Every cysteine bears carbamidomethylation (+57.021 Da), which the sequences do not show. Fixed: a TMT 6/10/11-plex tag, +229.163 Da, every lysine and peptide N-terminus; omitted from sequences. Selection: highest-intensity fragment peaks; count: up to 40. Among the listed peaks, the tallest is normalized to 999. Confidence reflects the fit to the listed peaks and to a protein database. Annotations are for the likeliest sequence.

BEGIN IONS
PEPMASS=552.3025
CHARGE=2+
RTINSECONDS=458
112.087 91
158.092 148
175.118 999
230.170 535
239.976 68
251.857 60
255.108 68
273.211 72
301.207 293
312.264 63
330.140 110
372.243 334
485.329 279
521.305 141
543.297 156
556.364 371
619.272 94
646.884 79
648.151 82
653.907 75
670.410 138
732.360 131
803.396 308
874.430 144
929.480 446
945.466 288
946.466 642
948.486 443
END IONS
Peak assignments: 175.118 [y1+], 619.272 [y6+], 732.360 [y7+], 803.396 [y8+], 301.207 [b1+], 372.243 [b2+], 485.329 [b3+], 556.364 [b4+], 670.410 [b5+], 929.480 [b8+], 158.092 [y1-NH3+], 330.140 [y3-NH3+], 273.211 [a1+], 543.297 [parent-H2O++], 112.087 [Imm-R-NH3], 230.170 [intact tag]
Hits:
1. AAIANSGDR	99%
Modified residues: only the fixed ones | Error: -2.7 ppm | Explained intensity: 68% | Bond coverage: 6 of 8 | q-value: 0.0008 | Residues whose order the peaks leave open: S6-D8

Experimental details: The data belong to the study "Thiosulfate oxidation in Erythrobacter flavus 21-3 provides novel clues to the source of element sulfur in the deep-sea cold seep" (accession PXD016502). Source species: Qipengyuania flava. Experimental condition: strain: 21-3; genome: CP032228; material: cells; genotype: wild type; medium: 2216E marine broth in artificial seawater. The sample was digested using trypsin. Instrument and fragmentation method: Q Exactive Plus, HCD.